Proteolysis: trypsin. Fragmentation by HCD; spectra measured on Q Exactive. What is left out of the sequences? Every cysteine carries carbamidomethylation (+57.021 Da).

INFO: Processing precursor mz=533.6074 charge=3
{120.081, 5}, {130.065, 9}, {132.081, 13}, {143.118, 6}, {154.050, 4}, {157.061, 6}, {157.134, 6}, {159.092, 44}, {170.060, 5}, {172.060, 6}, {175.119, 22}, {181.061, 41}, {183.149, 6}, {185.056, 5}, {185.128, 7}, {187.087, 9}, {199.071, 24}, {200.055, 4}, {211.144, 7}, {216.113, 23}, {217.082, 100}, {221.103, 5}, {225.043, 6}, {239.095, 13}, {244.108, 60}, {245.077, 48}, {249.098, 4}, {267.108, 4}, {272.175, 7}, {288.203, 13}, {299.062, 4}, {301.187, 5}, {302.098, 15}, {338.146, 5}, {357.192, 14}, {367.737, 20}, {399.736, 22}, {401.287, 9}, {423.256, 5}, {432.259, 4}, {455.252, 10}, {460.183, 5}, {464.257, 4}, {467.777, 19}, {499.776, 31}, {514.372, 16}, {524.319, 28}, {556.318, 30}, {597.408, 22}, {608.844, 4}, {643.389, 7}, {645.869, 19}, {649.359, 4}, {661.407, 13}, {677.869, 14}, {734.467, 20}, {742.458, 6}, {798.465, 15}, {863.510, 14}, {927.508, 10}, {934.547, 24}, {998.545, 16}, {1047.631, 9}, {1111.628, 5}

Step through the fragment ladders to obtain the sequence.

The precursor m/z of 533.6074 at charge 3+ translates to a neutral mass of 1597.800 Da.

y series, C-terminal end first, starting from the mass of water plus a proton (19.018):
y1 175.119: +156.101 = R
y2 288.203: +113.084 = L/I
y3 401.287: +113.084 = L/I
y4 514.372: +113.085 = L/I
y5 661.407: +147.035 = M(+15.99)
y6 798.465: +137.058 = H
y7 927.508: +129.043 = E
y8 998.545: +71.037 = A
y9 1111.628: +113.083 = L/I
Subtract the last y ion from the whole peptide (MH+): 487.18 = a gap, not read here

The b series is read from the N-terminus and starts from a proton (1.007):
b2 245.077: +244.070 = possibly D + E, or M(+15.99) + P (order not shown)
b3 302.098: +57.021 = G

b 302.098 plus y 1111.628 differs from the neutral mass plus two protons by 186.09 = W

So far the sequence reads {244.070}GWLAEHM(ox)LLLR, with masses in place of the unread parts. Mass does not tell L from I, so L stands for either.

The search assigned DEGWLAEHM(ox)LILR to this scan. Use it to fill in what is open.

- DE: calculated 244.070, observed 244.070
Total: 1597.792 Da calculated, 1597.800 Da from the precursor.

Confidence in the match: 99%
Ions assigned: y1 at 175.119, y2 at 288.203, y3 at 401.287, y4 at 514.372, y5 at 661.407, y6 at 798.465, y6²⁺ at 399.736, y7 at 927.508, y7²⁺ at 464.257, y8 at 998.545, y8²⁺ at 499.776, y9 at 1111.628, y9²⁺ at 556.318, y10²⁺ at 649.359, y11²⁺ at 677.869, b2 at 245.077, b3 at 302.098, y5-CH4SO at 597.408, y6-CH4SO at 734.467, y6-CH4SO²⁺ at 367.737, y7-CH4SO at 863.510, y7-CH4SO²⁺ at 432.259, y7-H2O²⁺ at 455.252, y8-CH4SO at 934.547, y8-CH4SO²⁺ at 467.777, y9-CH4SO at 1047.631, y9-CH4SO²⁺ at 524.319, y11-CH4SO²⁺ at 645.869, a2 at 217.082, LA-CO internal at 157.134, LA internal at 185.128, GW-CO internal at 216.113, GW internal at 244.108, EH-H2O internal at 249.098, EH internal at 267.108, AEH internal at 338.146, GWL internal at 357.192, W immonium at 159.092